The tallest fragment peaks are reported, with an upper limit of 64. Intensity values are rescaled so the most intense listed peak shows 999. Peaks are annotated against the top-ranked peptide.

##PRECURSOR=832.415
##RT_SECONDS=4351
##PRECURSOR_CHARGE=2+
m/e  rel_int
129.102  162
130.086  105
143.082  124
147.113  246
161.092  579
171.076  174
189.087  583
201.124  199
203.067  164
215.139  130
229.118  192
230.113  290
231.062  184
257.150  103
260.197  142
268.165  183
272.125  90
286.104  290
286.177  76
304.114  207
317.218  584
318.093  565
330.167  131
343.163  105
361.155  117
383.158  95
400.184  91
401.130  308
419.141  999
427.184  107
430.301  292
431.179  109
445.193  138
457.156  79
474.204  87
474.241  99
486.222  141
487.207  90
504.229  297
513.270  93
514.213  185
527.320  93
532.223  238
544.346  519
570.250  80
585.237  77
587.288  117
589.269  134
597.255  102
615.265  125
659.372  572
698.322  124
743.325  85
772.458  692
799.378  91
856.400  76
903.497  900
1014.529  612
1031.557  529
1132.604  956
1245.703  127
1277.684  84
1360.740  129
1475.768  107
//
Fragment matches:
m/z 129.102: y1-H2O
m/z 130.086: y1-NH3
m/z 147.113: y1
m/z 161.092: a2
m/z 171.076: b2-H2O
m/z 189.087: b2
m/z 201.124: DL-CO internal
m/z 203.067: SD internal
m/z 215.139: LT internal
m/z 229.118: DL internal
m/z 230.113: TQ internal
m/z 231.062: DD internal
m/z 260.197: y2
m/z 286.104: b3-H2O
m/z 304.114: b3
m/z 317.218: y3
m/z 318.093: SDD internal
m/z 330.167: DLT internal
m/z 343.163: LDN internal
m/z 361.155: TQM internal
m/z 400.184: DNLG internal
m/z 401.130: b4-H2O
m/z 419.141: b4
m/z 430.301: y4
m/z 431.179: SDDL internal
m/z 445.193: DDLT internal
m/z 474.204: MLDN internal
m/z 474.241: LTQM internal
m/z 504.229: a5
m/z 514.213: b5-H2O
m/z 527.320: y5-NH3
m/z 532.223: b5
m/z 544.346: y5
m/z 615.265: b6-H2O
m/z 659.372: y6
m/z 743.325: b7-H2O
m/z 772.458: y7
m/z 903.497: y8
m/z 1014.529: y9-NH3
m/z 1031.557: y9
m/z 1132.604: y10
Hits: {"TSDDLTQMLDNLGLK": 0.99}
Monoisotopic mass: 1662.8135 Da; Share of listed intensity explained: 84%; From protein: Histamine N-methyltransferase (HNMT, P50135); Position in protein: 200-214; Precursor neutral mass: 1662.815 Da

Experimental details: The sample under study is from Homo sapiens. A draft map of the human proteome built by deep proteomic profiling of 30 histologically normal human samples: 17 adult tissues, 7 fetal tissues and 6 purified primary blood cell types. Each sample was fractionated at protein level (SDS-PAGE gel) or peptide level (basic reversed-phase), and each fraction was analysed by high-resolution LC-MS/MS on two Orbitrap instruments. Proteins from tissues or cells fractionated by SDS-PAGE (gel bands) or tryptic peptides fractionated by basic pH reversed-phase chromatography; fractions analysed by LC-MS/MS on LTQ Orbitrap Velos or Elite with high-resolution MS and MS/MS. Conditions of this sample: clinical group: histologically normal; time: adult; material: monocytes; extract: basic reversed-phase peptide fractionation; method: basic reversed-phase fractionation, LTQ Orbitrap Elite; fraction: 19. Fragmented using HCD.